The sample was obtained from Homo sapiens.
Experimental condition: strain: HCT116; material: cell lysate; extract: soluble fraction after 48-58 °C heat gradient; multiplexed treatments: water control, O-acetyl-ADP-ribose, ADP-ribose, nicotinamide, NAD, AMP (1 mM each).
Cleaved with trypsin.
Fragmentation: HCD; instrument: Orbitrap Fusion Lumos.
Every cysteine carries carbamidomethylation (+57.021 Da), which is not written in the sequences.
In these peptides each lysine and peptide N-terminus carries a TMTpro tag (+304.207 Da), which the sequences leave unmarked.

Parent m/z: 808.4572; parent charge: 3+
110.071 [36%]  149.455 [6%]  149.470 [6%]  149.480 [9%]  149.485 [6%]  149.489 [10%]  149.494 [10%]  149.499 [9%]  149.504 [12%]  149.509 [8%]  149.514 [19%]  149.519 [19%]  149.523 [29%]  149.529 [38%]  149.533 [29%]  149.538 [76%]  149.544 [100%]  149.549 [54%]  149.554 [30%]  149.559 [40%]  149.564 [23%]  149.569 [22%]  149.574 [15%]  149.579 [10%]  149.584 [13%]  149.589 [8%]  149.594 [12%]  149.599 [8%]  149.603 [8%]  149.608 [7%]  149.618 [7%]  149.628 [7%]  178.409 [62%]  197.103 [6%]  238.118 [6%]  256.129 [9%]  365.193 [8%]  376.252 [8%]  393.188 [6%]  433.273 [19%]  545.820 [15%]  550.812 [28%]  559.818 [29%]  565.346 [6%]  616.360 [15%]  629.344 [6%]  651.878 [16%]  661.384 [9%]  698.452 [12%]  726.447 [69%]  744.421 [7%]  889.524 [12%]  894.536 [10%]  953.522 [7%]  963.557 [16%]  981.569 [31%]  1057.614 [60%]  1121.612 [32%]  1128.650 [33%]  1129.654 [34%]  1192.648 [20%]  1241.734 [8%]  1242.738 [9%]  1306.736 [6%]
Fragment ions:
b5+ 726.447
y10-CH4SO+ 1057.614
H immonium 110.071
y11-CH4SO+ M+1 1129.654
y11-CH4SO+ 1128.650
y10+ 1121.612
b8+ 981.569
b9++ 559.818
b9-H2O++ 550.812
y11+ 1192.648
b2+ 433.273
b8-H2O+ 963.557
b11++ 651.878
b10++ 616.360
y8-CH4SO+ 889.524
a5+ 698.452
b7+ 894.536
internal PAS 256.129
y12-CH4SO+ M+1 1242.738
y12-CH4SO+ 1241.734
b1+ 376.252
y8+ 953.522
y5+ 629.344
internal PASH 393.188
internal PAS-H2O 238.118
y5-CH4SO+ 565.346
Proposed peptide: AGPPVPASHIAPAPVQPPM[+15.9949]IR, probability 99%
Mods: oxidation on M19; Precursor mass error: +0.7 ppm; Explained intensity: 41%; Protein match: AT-rich interactive domain-containing protein 1A (ARID1A, O14497); Position in protein: 1616-1636; Taxon: Homo sapiens